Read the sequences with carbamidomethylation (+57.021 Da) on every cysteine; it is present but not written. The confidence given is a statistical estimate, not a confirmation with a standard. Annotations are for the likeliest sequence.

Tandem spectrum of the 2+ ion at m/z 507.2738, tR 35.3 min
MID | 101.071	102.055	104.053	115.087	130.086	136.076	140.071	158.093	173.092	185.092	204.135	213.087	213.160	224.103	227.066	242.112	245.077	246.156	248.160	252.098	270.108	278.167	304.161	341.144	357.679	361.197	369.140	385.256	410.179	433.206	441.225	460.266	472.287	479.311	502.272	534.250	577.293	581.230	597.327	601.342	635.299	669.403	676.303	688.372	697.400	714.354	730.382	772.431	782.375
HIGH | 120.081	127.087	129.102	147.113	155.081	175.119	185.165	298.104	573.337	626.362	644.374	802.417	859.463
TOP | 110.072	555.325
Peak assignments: y5-H2O at 555.325, y6 at 644.374, y1 at 175.119, y5 at 573.337, a2 at 127.087, y8 at 859.463, b2 at 155.081, y6-H2O at 626.362, y7 at 772.431, y4 at 472.287, imm Q at 101.071, y5-H2O++ at 278.167, b3 at 242.112, y3 at 385.256, y1-NH3 at 158.093, b3-H2O at 224.103
Putative IDs:
1. GPSQATSPIR, 99%
Precursor mass error: +2.8 ppm; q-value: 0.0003; From protein: [F-actin]-monooxygenase MICAL3 (MICAL3, Q7RTP6); Residues whose order the peaks leave open: G1-P2, P8-I9

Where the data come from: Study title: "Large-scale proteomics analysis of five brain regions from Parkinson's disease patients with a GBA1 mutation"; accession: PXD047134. The sample under study is from Homo sapiens. Sample conditions: material: brain tissue; clinical group: idiopathic Parkinson's disease. Protease used: trypsin. Instrument: Q Exactive HF, HCD.